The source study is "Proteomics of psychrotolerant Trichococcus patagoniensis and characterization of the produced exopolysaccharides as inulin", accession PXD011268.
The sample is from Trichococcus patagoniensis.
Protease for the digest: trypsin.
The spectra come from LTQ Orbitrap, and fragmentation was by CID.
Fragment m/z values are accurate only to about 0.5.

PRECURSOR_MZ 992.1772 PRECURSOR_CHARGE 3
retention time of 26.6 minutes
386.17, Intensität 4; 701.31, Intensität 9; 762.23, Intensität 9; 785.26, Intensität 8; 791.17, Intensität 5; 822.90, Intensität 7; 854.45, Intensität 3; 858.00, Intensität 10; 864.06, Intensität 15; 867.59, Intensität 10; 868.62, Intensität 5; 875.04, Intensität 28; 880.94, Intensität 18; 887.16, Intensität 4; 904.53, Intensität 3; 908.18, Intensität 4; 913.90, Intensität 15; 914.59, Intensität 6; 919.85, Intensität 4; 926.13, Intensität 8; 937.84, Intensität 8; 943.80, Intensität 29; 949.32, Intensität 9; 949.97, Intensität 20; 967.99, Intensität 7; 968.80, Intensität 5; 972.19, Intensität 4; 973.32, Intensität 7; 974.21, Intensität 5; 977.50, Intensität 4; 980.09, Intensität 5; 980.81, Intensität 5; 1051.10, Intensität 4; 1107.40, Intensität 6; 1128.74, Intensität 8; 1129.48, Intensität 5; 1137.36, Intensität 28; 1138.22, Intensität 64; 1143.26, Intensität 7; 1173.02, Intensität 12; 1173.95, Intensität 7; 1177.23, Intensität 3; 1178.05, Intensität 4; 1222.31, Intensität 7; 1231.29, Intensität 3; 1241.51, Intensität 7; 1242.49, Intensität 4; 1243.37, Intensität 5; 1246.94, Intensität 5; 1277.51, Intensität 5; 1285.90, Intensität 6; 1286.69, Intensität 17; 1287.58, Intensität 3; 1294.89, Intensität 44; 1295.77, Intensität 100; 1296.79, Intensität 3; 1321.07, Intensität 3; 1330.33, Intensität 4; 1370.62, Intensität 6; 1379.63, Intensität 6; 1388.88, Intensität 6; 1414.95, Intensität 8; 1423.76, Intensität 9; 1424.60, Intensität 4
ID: KAGEPFAPGANPMHGRDTHGALASLSSVAK
Est. probability: 99%
Modified residues: none | Chemical formula: C128H204N40O40S | Calculated monoisotopic mass: 2973.4879 Da | Intensity explained: 23% | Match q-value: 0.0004 | Protein's organism: Trichococcus patagoniensis | Neutral mass: 2973.510 Da | Stretches of unproven order: A2-E4, P5-F6, P8-N11, P12-D17, T18-L22, A23-K30
Annotated peaks: b7 701.31, y8 762.23, y26+++ 864.06, b17++ 867.59, y29+++ 949.32, y19++ 967.99, b12 or y23++ 1137.36, y24++ 1173.02, y13 1241.51, y26++ 1294.89, y29++ 1423.76